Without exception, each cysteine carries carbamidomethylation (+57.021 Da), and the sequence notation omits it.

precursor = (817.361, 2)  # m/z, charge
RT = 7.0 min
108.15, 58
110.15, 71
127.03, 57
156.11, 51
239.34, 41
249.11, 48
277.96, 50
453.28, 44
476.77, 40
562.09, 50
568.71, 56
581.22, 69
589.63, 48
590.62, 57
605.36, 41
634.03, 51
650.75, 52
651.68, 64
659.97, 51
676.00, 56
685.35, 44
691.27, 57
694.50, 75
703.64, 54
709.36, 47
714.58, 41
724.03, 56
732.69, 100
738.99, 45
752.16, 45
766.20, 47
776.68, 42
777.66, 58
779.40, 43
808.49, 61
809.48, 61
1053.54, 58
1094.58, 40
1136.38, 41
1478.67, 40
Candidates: {"MPSHQGAEQQQQQH": 0.99}
Mods: none
Elemental formula: C65H100N24O24S
Monoisotopic mass: 1632.7063 Da
Backbone bonds with an ion: 9 of 13
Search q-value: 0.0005
Protein match: Protein transport protein Sec31A (SEC31A, O94979)
Location: 412-425
Organism: Homo sapiens
Precursor neutral mass: 1632.707 Da
Ions assigned: 110.15: immonium H; 581.22: b5+; 808.49: precursor-H2O++; 1053.54: y9+; 691.27: b7-H2O+; 676.00: b12++; 703.64: y12++; 659.97: y11++; 156.11: y1+; 709.36: b7+; 752.16: y13++; 453.28: b4+; 1478.67: b13+; 1094.58: b10+

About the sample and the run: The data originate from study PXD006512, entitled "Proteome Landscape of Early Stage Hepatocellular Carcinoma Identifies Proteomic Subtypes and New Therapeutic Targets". Species: Homo sapiens. Proteomic profiling of tumor and paired non-tumor liver tissues from patients with early-stage hepatocellular carcinoma, used to define proteomic subtypes with different clinical outcomes and candidate therapeutic targets. Each sample was pre-fractionated and analysed label-free. The peptides come from proteins digested with trypsin. How were the spectra acquired? On Orbitrap Fusion, using HCD. Fragment masses are of low resolution, good to about 0.5 m/z.